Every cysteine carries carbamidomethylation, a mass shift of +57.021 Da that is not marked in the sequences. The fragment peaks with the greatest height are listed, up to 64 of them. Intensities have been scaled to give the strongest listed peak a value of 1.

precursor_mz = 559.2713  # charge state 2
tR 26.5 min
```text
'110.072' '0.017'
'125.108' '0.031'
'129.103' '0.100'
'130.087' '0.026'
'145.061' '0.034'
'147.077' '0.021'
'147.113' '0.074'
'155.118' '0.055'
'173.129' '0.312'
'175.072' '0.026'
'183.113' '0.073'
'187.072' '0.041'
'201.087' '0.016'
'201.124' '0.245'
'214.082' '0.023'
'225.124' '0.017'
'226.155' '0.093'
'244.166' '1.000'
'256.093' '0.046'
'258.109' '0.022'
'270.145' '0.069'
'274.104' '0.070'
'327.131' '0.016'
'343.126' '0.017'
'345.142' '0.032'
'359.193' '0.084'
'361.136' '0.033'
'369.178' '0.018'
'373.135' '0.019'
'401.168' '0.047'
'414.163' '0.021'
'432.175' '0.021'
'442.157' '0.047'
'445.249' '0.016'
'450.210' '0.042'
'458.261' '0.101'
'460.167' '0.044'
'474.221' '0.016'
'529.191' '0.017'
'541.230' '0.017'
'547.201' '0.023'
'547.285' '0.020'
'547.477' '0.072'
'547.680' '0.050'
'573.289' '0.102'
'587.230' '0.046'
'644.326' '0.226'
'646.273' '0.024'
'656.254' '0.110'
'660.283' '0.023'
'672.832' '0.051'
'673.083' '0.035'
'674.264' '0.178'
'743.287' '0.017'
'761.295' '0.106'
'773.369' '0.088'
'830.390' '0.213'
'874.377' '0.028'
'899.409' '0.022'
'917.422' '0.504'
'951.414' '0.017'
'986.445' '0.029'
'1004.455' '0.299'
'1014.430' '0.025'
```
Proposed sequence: LSSGEADVDPK
Chance of being right: 99%
Could also be: none
Error: -1.6 ppm
Share of listed intensity explained: 78%
Bond coverage: 10 of 10
Protein: EP300-interacting inhibitor of differentiation 3 (EID3, Q8N140)
Residues: 16-26
Taxon: Homo sapiens
Observed mass: 1116.528 Da
Assigned peaks: 129.103 is y1-H2O, 130.087 is y1-NH3, 145.061 is internal-SG, 147.077 is internal-SS-CO, 147.113 is y1, 173.129 is a2, 175.072 is internal-SS, 183.113 is b2-H2O, 187.072 is internal-GE, 201.087 is internal-EA, 201.124 is b2, 226.155 is y2-H2O, 244.166 is y2, 256.093 is internal-SGE-H2O, 258.109 is internal-GEA, 270.145 is b3-H2O, 274.104 is internal-SGE, 345.142 is internal-SGEA, 359.193 is y3, 361.136 is internal-SSGE, 373.135 is internal-GEAD, 401.168 is internal-ADVD, 450.210 is y9-H2O(2+), 458.261 is y4, 474.221 is b5, 573.289 is y5, 644.326 is y6, 660.283 is b7, 773.369 is y7, 830.390 is y8, 874.377 is b9, 899.409 is y9-H2O, 917.422 is y9, 986.445 is y10-H2O, 1004.455 is y10

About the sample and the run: Sample source (organism): Homo sapiens. Fragmentation: HCD.